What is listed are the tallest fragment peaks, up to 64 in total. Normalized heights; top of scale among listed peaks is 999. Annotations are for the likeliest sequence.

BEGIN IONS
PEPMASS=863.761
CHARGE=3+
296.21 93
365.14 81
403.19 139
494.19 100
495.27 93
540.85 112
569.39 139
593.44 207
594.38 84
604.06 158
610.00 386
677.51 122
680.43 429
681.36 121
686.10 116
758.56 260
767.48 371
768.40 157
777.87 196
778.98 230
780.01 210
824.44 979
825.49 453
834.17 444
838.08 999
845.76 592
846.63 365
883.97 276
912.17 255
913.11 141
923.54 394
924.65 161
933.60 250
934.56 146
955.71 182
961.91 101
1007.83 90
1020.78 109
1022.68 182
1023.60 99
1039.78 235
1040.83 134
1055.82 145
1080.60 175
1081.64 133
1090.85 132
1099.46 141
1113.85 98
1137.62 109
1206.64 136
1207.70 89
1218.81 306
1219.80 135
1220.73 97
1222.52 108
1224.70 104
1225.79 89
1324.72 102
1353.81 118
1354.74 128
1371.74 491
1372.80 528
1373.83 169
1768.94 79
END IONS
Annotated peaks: y3 at 365.14, y4 at 494.19, b9^2 at 540.85, b10^2 at 569.39, y5 at 593.44, y5 13C at 594.38, y12^2 at 610.00, b12-18^2 at 677.51, y6 at 680.43, y6 13C at 681.36, y7 at 767.48, y7 13C at 768.40, y8 at 824.44, y8 13C at 825.49, b15^2 at 834.17, b17^2 at 912.17, y9 at 923.54, y9 13C at 924.65, b8 or y18-18^2 at 933.60, b18^2 at 955.71, y10 at 1022.68, y10 13C at 1023.60, b20-18^2 at 1039.78, b9 at 1080.60, b9 13C at 1081.64, b10 at 1137.62, b11-18 at 1206.64, b11-18 13C at 1207.70, y12 at 1218.81, y12 13C at 1219.80, b23^2 at 1222.52, b11 at 1224.70, b11 13C at 1225.79, b12-17 at 1354.74, b12 at 1371.74, b12 13C at 1372.80
Call: YGPIM[Oxidation]QVQFGSFPVVVGSSVEM[Oxidation]AK
Confidence: 99%
PTMs: oxidation on M5 and oxidation on M22 | Elemental formula: C117H181N27O35S2 | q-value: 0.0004 | Observed mass: 2588.261 Da

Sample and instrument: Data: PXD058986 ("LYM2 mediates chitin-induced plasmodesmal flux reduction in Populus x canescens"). The biological source of the sample is Populus tremula x Populus alba. Recorded for this sample: strain: INRA 717-1B4; material: leaf; extract: chitin bead affinity pull-down, SDS-PAGE gel slice in-gel tryptic digest. Protein cleavage by trypsin. The mass spectrometer was LTQ Orbitrap Velos. Expect fragment mass errors of up to 0.5 m/z.